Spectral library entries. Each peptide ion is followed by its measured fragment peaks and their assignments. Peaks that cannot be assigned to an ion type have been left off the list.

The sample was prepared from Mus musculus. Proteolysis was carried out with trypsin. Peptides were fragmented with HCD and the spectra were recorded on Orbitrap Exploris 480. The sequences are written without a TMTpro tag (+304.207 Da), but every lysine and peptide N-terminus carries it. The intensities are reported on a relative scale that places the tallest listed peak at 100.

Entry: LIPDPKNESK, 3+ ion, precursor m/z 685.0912
#1 305.216=23.5 "intact tag"
#2 390.305=22.3 "a1"
#3 418.301=94.9 "b1"
#4 451.322=23.1 "y1"
#5 503.390=10.8 "a2"
#6 531.385=77.6 "b2"
#7 538.354=14.6 "y2"
#8 636.913=2.1 "b6++"
#9 644.407=4.8 "internal-PKN"
#10 655.903=100.0 "y6++"
#11 667.397=6.8 "y3"
#12 743.465=64.9 "b4"
#13 761.944=22.6 "y8++"
#14 773.453=5.9 "internal-PKNE"
#15 781.441=18.7 "y4"
#16 818.485=7.1 "y9++"
#17 985.532=2.7 "internal-PDPKNE"
#18 1310.798=11.1 "y6"
#19 1522.882=9.1 "y8"
How sure: firm

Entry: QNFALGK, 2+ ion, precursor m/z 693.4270
#1 305.215=39.8 "intact tag"
#2 333.157=10.7 "internal-NFA"
#3 405.280=22.0 "a1"
#4 433.275=58.4 "b1"
#5 451.322=40.0 "y1"
#6 508.344=96.3 "y2"
#7 519.323=7.9 "a2"
#8 547.319=50.2 "b2"
#9 621.428=60.7 "y3"
#10 666.392=42.1 "a3"
#11 684.914=18.2 "p-NH3++"
#12 737.430=19.0 "a4"
#13 748.395=5.0 "b4-NH3"
#14 765.426=100.0 "b4"
#15 839.535=25.7 "y5"
#16 850.516=14.2 "a5"
#17 861.483=5.1 "b5-NH3"
#18 878.510=63.4 "b5"
#19 935.531=17.7 "b6"
#20 953.586=29.4 "y6"
How sure: good